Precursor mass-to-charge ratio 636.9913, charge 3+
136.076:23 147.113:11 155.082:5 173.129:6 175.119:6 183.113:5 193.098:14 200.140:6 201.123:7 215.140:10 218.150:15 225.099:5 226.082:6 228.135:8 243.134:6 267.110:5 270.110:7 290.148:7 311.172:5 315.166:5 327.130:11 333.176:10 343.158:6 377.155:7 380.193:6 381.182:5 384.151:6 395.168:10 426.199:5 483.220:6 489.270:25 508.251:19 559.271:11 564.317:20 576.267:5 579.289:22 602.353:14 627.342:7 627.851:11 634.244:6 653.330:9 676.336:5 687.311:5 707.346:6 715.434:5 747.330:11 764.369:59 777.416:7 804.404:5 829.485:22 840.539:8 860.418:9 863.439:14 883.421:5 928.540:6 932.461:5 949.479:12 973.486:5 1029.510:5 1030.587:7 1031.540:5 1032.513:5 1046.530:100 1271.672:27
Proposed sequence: HEQLAQGVPGDNVGFNVK
Assignment confidence: secure
Other possibilities: n/a
PTMs: none | Precursor mass error: +1.6 ppm | Intensity explained: 45% | Cleavages seen: 10 of 17 | From protein: Elongation factor 1-alpha (TEF, Q09069) | Residues: 295-312 | Taxon: Sordaria macrospora | Neutral mass: 1907.952 Da | Residues the ladder does not order: H1-E2, G10-V13, G14-V17
Peaks accounted for: y1 at 147.113; int PG at 155.082; b2 at 267.110; int PGD at 270.110; b5++ at 290.148; int GVPG at 311.172; b3-H2O at 377.155; int PGDN at 384.151; b3 at 395.168; int PGDNV at 483.220; b4 at 508.251; y5 at 564.317; b5 at 579.289; b6 at 707.346; b7 at 764.369; b8 at 863.439; y9 at 949.479; y10-NH3 at 1029.510; y10 at 1046.530

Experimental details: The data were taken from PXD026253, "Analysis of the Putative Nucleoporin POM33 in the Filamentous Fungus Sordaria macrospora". Species: Sordaria macrospora. Sample details: material: mycelium; medium: biomalt maize medium (BMM), liquid; time: 3 days growth; extract: anti-TagRFP-T pulldown, in-gel tryptic digest. Proteolysis: trypsin. Instrument of acquisition: Q Exactive HF. Fragment m/z values are singly charged equivalents where a charge could be assigned, and as recorded otherwise.